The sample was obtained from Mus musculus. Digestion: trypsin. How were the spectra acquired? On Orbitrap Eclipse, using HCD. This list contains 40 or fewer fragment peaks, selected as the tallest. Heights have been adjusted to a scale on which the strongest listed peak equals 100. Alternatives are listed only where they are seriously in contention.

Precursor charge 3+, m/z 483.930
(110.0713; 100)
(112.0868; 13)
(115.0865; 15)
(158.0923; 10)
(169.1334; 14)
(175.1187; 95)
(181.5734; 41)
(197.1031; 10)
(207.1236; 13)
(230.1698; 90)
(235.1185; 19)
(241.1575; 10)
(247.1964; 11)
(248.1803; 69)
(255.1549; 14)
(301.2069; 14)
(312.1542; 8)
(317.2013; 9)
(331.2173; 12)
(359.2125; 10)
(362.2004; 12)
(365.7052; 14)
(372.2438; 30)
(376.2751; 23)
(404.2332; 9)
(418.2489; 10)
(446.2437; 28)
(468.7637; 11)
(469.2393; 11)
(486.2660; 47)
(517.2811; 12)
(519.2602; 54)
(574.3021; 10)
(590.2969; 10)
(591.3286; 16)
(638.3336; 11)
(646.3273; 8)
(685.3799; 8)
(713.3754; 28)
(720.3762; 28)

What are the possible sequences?
[TMT6plex]-ESAGRPHPVDR
ID confidence: 0.99

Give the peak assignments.
y1 175.1187
y4 486.2660
y6 720.3762
b1 359.2125
b2 446.2437
b3 517.2811
b4 574.3021
b5^2 365.7052
b10^2 638.3336
y1-17 158.0923
y4-17 469.2393
b5-17 713.3754
a1 331.2173
a2 418.2489
int PH-28 207.1236
int PH 235.1185
int PVD 312.1542
Imm-H 110.0713
Imm-R-17 112.0868
intact tag 230.1698

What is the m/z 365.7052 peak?
m/z: 365.7052 | Ion: b5^2 | Description: the first 5 residues (ESAGR), charge 2+

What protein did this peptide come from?
Signal-induced proliferation-associated 1-like protein 3 (Sipa1l3, G3X9J0), residues 1343 to 1353.